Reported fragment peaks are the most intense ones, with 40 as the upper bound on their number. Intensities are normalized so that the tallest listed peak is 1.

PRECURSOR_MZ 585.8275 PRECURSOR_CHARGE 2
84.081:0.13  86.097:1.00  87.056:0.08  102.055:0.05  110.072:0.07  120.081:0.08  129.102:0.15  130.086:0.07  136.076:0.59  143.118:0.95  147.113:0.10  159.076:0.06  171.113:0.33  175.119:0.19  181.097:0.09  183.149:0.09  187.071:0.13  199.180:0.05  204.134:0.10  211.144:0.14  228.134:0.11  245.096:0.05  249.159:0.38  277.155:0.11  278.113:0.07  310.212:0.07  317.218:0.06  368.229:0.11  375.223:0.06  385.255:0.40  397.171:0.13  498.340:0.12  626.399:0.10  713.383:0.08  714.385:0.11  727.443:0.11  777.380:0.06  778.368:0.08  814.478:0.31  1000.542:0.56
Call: AVGESTQIPLR (99%)
Formula: C50H87N15O17; Calculated monoisotopic mass: 1169.6404 Da; Precursor error: +0.0 ppm; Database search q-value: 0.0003; Measured neutral mass: 1169.640 Da; Stretches of unproven order: A1-V2, P9-L10
Ions assigned:
84.081:0.13[unknown]  86.097:1.00[imm. L/I]  87.056:0.08[unknown]  102.055:0.05[imm. E]  110.072:0.07[unknown]  120.081:0.08[unknown]  129.102:0.15[unknown]  130.086:0.07[unknown]  136.076:0.59[unknown]  143.118:0.95[a2]  147.113:0.10[unknown]  159.076:0.06[int(GE-CO)]  171.113:0.33[b2]  175.119:0.19[y1]  181.097:0.09[unknown]  183.149:0.09[int(IP-CO)]  187.071:0.13[int(GE)]  199.180:0.05[unknown]  204.134:0.10[unknown]  211.144:0.14[int(IP)]  228.134:0.11[b3]  245.096:0.05[unknown]  249.159:0.38[unknown]  277.155:0.11[unknown]  278.113:0.07[unknown]  310.212:0.07[unknown]  317.218:0.06[unknown]  368.229:0.11[y3-NH3]  375.223:0.06[unknown]  385.255:0.40[y3]  397.171:0.13[unknown]  498.340:0.12[y4]  626.399:0.10[y5]  713.383:0.08[unknown]  714.385:0.11[unknown]  727.443:0.11[y6]  777.380:0.06[unknown]  778.368:0.08[unknown]  814.478:0.31[y7]  1000.542:0.56[y9]

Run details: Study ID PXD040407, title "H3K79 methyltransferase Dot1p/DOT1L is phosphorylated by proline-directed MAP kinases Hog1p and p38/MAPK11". The material is from Saccharomyces cerevisiae. Conditions of this sample: material: purified Dot1p protein (gel band). Enzymatic digestion was performed using trypsin. Data were collected on Q Exactive HF.